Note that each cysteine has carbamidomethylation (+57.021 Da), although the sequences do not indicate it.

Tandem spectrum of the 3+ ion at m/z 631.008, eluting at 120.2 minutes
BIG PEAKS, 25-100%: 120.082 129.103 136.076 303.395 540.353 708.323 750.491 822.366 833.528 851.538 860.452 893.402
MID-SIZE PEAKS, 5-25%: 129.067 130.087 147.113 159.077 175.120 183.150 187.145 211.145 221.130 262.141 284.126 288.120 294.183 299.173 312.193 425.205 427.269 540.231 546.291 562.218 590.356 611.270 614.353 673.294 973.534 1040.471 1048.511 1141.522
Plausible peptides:
#1 KQGLLPLTFANPADYDK (99%)
Modifications: none
Chemical formula: C87H135N21O26
Explained intensity: 77%
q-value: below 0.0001
Peak annotations: 120.082 -> immonium F | 708.323 -> y6 | 540.353 -> b5 | 129.103 -> y1-18 | 822.366 -> y7 | 851.538 -> b8 | 833.528 -> b8-18 | 750.491 -> b7 | 893.402 -> y8 | 136.076 -> immonium Y | 562.218 -> int(PADYD) | 262.141 -> y2 | 294.183 -> int(PLT-18) | 425.205 -> y3 | 1040.471 -> y9 | 540.231 -> y4 | 183.150 -> int(LP-28) | 284.126 -> int(PAD) | 1141.522 -> y10 | 611.270 -> y5 | 211.145 -> int(LP) | 147.113 -> y1 | 427.269 -> b4 | 312.193 -> int(PLT) | 130.087 -> y1-17 | 299.173 -> int(QGL)

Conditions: The sample under study is from Drosophila melanogaster. The proteins were cleaved with trypsin. Peptides were fragmented with HCD.